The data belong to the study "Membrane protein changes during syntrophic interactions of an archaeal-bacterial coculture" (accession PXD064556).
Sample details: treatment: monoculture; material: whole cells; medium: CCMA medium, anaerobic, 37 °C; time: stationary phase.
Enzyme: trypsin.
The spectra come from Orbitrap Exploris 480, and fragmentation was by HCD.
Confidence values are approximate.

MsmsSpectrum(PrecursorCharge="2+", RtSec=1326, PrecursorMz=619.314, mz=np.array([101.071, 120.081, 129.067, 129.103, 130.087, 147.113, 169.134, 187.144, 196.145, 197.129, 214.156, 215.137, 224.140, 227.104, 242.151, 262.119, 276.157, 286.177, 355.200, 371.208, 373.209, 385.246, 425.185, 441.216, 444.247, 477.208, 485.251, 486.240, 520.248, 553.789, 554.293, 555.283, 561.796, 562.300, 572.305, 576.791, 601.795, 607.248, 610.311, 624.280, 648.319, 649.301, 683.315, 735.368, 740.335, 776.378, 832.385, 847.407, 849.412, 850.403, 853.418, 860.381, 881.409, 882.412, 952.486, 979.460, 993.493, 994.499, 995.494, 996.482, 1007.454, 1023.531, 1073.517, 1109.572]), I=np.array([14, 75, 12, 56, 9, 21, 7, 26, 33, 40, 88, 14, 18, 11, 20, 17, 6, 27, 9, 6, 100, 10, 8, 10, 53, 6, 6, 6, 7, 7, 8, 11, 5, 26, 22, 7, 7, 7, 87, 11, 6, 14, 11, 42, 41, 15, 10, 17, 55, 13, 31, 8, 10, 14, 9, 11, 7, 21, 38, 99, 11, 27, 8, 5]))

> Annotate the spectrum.
147.113 y1, 276.157 y2, 373.209 y3, 444.247 y4, 572.305 y5, 735.368 y6, 849.412 y7, 996.482 y8, 1109.572 y9, 555.283 y9^2, 242.151 b2, 129.103 y1-18, 130.087 y1-17, 355.200 y3-18, 554.293 y5-18, 832.385 y7-17, 979.460 y8-17, 224.140 b2-18, 371.208 b3-18, 485.251 b4-18, 486.240 b4-17, 648.319 b5-18, 649.301 b5-17, 776.378 b6-18, 847.407 b7-18, 1073.517 b9-18, 101.071 a1, 214.156 a2, 610.311 prec-18^2, 227.104 internal PE, 262.119 internal FN, 425.185 internal FNY, 477.208 internal NYQA, 120.081 immonium F

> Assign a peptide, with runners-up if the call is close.
QIFNYQAPEK
Chance of being right: 99%

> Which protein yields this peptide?
Lysine--tRNA ligase (lysS, P0CW67, Methanococcus maripaludis), residues 253 to 262.

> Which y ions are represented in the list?
y1, y2, y3, y4, y5, y6, y7, y8 and y9.

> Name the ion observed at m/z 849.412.
You are looking at y7 at m/z 849.412, which corresponds to the last 7 residues (NYQAPEK), charge 1+.